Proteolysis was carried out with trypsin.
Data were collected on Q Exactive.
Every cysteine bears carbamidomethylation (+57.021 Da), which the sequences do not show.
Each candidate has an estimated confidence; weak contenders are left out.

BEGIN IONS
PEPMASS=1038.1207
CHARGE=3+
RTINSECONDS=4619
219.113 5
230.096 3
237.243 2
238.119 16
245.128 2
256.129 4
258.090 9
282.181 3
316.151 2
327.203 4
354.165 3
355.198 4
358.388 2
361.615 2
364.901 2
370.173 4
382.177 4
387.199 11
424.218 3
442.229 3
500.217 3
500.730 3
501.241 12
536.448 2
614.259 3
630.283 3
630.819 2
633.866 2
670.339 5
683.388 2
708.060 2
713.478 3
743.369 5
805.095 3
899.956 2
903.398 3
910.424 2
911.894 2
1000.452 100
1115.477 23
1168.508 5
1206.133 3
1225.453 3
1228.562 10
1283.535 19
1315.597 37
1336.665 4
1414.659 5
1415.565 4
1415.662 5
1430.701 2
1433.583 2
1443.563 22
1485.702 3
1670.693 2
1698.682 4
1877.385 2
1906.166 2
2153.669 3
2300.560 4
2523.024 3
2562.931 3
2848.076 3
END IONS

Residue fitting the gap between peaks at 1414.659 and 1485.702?
The gap amounts to 71.043; the matching residue is alanine (A) at residue mass 71.037.

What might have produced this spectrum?
FAYAWRDEEDCPSAVSLDPCLENPDR (0.99)

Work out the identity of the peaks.
y3 +PDR (387.20), y4 +N (501.24), y5 +E (630.28), y6 +L (743.37), y7 +C (903.40), y8 +P (1000.45), y8++ (500.73), y9 +D (1115.48), y10 +L (1228.56), y11 +S (1315.60), y12 +V (1414.66), y13 +A (1485.70), b2 +FA (219.11), b3 +Y (382.18), b7 (910.42), b9 +EE (1168.51), b10 +D (1283.54), b11 +C (1443.56), b14 +PSA (1698.68), y3-NH3 (370.17), a11 (1415.57), a14 (1670.69), int. CP-CO (230.10), int. PSA-H2O (238.12), int. PSA (256.13), int. CP (258.09), int. SLD (316.15), int. PSAV (355.20), int. PSAVS (442.23), int. PCLE (500.22), int. PCLEN (614.26), y12 isotope (1415.66)

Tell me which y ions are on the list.
y3, y4, y5, y6, y7, y8, y9, y10, y11, y12 and y13.